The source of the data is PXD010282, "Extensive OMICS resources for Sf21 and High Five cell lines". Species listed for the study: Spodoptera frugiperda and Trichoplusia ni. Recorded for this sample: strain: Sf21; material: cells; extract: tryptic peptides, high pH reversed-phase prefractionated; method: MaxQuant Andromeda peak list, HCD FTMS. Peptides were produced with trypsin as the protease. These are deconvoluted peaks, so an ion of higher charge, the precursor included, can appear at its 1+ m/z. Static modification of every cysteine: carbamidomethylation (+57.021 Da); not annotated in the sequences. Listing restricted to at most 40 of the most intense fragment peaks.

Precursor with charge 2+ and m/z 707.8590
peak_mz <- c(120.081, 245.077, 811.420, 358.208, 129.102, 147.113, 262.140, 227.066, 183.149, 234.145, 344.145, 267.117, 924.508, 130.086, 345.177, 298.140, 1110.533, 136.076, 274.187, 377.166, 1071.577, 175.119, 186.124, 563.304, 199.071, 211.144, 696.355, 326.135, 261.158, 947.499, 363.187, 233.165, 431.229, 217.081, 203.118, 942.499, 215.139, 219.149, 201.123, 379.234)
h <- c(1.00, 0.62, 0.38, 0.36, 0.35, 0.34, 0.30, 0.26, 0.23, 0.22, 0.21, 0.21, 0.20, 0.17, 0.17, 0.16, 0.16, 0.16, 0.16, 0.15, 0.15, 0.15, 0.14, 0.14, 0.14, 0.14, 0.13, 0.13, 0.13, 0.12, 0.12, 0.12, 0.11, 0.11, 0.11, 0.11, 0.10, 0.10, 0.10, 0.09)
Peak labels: y1 at 147.113 | y2 at 234.145 | y3 at 363.187 | y5 at 563.304 | y7 at 811.420 | y8 at 924.508 | y9 at 1071.577 | b2 at 245.077 | b3 at 344.145 | y1-H2O at 129.102 | y1-NH3 at 130.086 | y3-H2O at 345.177 | b2-H2O at 227.066 | b3-H2O at 326.135 | a2 at 217.081 | int SI at 201.123 | int LT at 215.139 | int FL-CO at 233.165 | int FL at 261.158 | immonium F at 120.081
ID: EDVFLTFSIESK
Confidence: 0.99
Molecular formula: C65H99N13O22
Monoisotopic mass: 1413.7028 Da
Explained intensity: 61%
Cleavages seen: 8 of 11
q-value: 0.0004
Precursor neutral mass: 1413.703 Da
Order not shown by the fragments: E1-D2, T6-F7, S8-I9